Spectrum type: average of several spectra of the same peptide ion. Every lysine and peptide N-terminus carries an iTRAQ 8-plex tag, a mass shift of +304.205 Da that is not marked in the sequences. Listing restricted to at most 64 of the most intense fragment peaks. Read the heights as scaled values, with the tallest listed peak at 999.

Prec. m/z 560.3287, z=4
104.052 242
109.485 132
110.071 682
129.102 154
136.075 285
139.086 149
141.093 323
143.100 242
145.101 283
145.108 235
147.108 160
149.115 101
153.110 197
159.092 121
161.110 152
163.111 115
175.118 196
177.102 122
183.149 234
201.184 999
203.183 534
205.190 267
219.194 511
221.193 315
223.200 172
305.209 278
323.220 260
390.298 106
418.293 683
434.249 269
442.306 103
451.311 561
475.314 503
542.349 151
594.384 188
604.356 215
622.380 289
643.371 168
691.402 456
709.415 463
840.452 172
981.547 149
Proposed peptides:
#1 IGFSMISDAEKK [99%]
Matched intensity: 37%
From protein: Cysteine synthase 1 (OASA1, P47998)
Ions assigned:
b1: 418.293
y1: 451.311
b2: 475.314
b4: 709.415
b4-18: 691.402
b3: 622.380
whole tag: 305.209
imm(M): 104.052
a3: 594.384
b5: 840.452
y6^2: 643.371
y4^2: 542.349
a1: 390.298
y2^2: 442.306

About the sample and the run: Taxonomy: Arabidopsis thaliana. The data were collected using HCD fragmentation.